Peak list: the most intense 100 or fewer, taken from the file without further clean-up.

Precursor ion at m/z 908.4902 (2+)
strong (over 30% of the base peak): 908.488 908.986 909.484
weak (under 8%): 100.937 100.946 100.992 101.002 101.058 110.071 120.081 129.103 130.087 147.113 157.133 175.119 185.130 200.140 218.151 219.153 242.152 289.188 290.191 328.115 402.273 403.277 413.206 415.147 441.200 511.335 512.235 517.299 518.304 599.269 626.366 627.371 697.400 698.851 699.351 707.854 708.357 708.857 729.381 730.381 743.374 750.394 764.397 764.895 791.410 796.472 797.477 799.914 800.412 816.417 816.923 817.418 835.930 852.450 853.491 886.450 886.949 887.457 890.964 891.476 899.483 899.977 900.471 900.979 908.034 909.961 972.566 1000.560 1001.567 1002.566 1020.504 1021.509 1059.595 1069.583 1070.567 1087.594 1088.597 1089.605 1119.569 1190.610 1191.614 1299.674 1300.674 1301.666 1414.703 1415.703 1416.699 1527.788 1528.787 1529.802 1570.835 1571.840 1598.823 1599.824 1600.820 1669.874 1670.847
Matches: {"LAGLRDAVGFSPDDLAAK": "99%"}
Mods: none
Chemical formula: C80H130N22O26
Intensity explained: 94%
Residues whose order the peaks leave open: L1-A2, L4-R5, P12-D13
What each peak is: 147.113 -> y1, 218.151 -> y2, 289.188 -> y3, 402.273 -> y4, 517.299 -> y5, 729.381 -> y7, 816.417 -> y8, 1020.504 -> y10, 1119.569 -> y11, 1190.610 -> y12, 185.130 -> b2, 242.152 -> b3, 511.335 -> b5, 626.366 -> b6, 697.400 -> b7, 796.472 -> b8, 853.491 -> b9, 1000.560 -> b10, 1087.594 -> b11, 1299.674 -> b13, 1414.703 -> b14, 707.854 -> b14^2, 1527.788 -> b15, 764.397 -> b15^2, 1598.823 -> b16, 799.914 -> b16^2, 1669.874 -> b17, 129.103 -> y1-18, 130.087 -> y1-17, 200.140 -> y2-18, 1069.583 -> b11-18, 1070.567 -> b11-17, 698.851 -> b14-18^2, 791.410 -> b16-17^2, 157.133 -> a2, 972.566 -> a10, 1059.595 -> a11, 1570.835 -> a16, 899.483 -> prec-18^2, 899.977 -> prec-17^2, 908.488 -> prec^2, 328.115 -> internal-PDD, 415.147 -> internal-SPDD, 441.200 -> internal-PDDL, 512.235 -> internal-PDDLA, 120.081 -> imm(F), 219.153 -> y2 M+1, 290.191 -> y3 M+1, 403.277 -> y4 M+1, 518.304 -> y5 M+1, 627.371 -> b6 M+1, 699.351 -> b14-18^2 M+1, 708.357 -> b14^2 M+1, 708.857 -> b14^2 M+2, 730.381 -> y7 M+1, 764.895 -> b15^2 M+1, 797.477 -> b8 M+1, 800.412 -> b16^2 M+1, 817.418 -> y8 M+1, 900.471 -> prec-17^2 M+1, 900.979 -> prec-17^2 M+2, 908.986 -> prec^2 M+1, 909.484 -> prec^2 M+2, 1001.567 -> b10 M+1, 1002.566 -> b10 M+2, 1021.509 -> y10 M+1, 1088.597 -> b11 M+1, 1089.605 -> b11 M+2, 1191.614 -> y12 M+1, 1300.674 -> b13 M+1, 1415.703 -> b14 M+1, 1416.699 -> b14 M+2, 1528.787 -> b15 M+1, 1529.802 -> b15 M+2, 1571.840 -> a16 M+1, 1599.824 -> b16 M+1, 1600.820 -> b16 M+2

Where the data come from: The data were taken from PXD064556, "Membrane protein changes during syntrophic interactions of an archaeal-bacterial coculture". Species in the dataset: Nitratidesulfovibrio vulgaris str. Hildenborough and Methanococcus maripaludis S2. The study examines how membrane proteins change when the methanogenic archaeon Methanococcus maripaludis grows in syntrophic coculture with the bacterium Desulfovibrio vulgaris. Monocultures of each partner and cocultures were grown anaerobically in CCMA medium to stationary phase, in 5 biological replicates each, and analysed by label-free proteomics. Enzymatic digestion was performed using trypsin. Spectra were acquired by HCD fragmentation; the instrument was Orbitrap Exploris 480.